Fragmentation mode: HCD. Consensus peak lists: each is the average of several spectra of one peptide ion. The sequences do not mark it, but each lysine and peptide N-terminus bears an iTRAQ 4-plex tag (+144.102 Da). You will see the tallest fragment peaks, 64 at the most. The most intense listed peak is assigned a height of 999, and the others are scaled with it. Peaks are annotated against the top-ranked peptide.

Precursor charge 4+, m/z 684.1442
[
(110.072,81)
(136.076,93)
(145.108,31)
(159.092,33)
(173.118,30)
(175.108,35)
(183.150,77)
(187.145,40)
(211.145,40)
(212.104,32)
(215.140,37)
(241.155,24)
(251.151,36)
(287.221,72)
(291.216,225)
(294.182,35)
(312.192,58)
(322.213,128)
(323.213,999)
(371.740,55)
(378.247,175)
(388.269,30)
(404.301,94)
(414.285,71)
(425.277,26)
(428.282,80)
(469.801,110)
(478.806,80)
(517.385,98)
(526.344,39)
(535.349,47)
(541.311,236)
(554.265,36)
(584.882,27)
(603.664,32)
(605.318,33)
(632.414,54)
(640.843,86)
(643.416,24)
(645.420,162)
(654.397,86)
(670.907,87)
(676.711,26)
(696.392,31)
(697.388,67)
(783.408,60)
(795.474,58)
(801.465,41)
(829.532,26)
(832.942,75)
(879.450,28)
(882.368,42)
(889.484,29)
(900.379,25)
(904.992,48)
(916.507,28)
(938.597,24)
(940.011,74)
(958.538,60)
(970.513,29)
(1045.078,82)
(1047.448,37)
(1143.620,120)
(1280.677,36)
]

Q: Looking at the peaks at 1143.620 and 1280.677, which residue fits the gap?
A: The spacing of 137.057 matches histidine (H), whose residue mass is 137.059.

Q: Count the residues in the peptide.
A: 20 residues in total.

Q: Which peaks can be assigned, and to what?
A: imm H at 110.072, imm Y at 136.076, intact tag at 145.108, internal-PI-CO at 183.150, internal-IT-CO at 187.145, internal-PI at 211.145, internal-IT at 215.140, internal-IH at 251.151, y1 at 291.216, internal-PIT-H2O at 294.182, internal-PIT at 312.192, b3²⁺ at 323.213, b4²⁺ at 371.740, y2 at 404.301, internal-PITI at 425.277, b5²⁺ at 428.282, b6-H2O²⁺ at 469.801, b6²⁺ at 478.806, y3 at 517.385, b7-H2O²⁺ at 526.344, b7²⁺ at 535.349, b8²⁺ at 584.882, y4 at 632.414, y9²⁺ at 640.843, b3 at 645.420, b10²⁺ at 670.907, y10²⁺ at 697.388, y12²⁺ at 783.408, y5 at 795.474, y13²⁺ at 832.942, y14²⁺ at 889.484, b6-H2O at 938.597, y15²⁺ at 940.011, y6 at 958.538, y17²⁺ at 1045.078, y8 at 1143.620, y9 at 1280.677

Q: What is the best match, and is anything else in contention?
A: LKDPITIVGDIHGQYYDLLK (0.99)

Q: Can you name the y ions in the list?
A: y1, y2, y3, y4, y5, y6, y8, y9, y10, y12, y13, y14, y15 and y17.

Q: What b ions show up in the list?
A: b3, b4, b5, b6, b7, b8 and b10.